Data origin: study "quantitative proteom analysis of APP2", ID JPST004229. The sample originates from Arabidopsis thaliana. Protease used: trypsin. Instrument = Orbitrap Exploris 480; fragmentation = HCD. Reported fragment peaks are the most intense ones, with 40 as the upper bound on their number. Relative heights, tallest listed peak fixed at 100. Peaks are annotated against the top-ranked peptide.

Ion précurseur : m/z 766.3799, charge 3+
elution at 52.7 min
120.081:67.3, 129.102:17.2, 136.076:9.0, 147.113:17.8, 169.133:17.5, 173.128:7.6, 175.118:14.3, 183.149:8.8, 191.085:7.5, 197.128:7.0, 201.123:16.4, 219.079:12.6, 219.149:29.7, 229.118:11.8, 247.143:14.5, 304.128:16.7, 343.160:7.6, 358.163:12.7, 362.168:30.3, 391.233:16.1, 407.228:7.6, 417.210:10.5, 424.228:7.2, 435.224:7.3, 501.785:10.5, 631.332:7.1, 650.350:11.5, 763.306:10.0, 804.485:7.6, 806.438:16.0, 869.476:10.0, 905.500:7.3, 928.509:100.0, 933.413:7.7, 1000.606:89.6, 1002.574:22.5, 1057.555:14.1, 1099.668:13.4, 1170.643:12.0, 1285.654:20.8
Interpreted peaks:
m/z 147.113: y1
m/z 391.233: y3
m/z 650.350: y6
m/z 806.438: y8
m/z 905.500: y9
m/z 501.785: y10^2
m/z 219.079: b2
m/z 763.306: b7
m/z 933.413: b9
m/z 129.102: y1-H2O
m/z 191.085: a2
m/z 343.160: internal QDV
m/z 120.081: F immonium
Peptide call: M(ox)AGPFQDVAFNTPVGVTSAPFK (prob. 0.90)
Elemental formula: C105H157N25O31S | Calculated mass: 2296.1198 Da | Matched intensity: 28% | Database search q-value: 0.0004 | Protein match: Peptidyl-prolyl cis-trans isomerase (At1g26550, A0A178WE75) | Residues: 106-127 | Precursor neutral mass: 2296.118 Da | Stretches of unproven order: M1-A2, G3-D7, V8-A9, F10-T12, G15-V16, T17-A19, P20-F21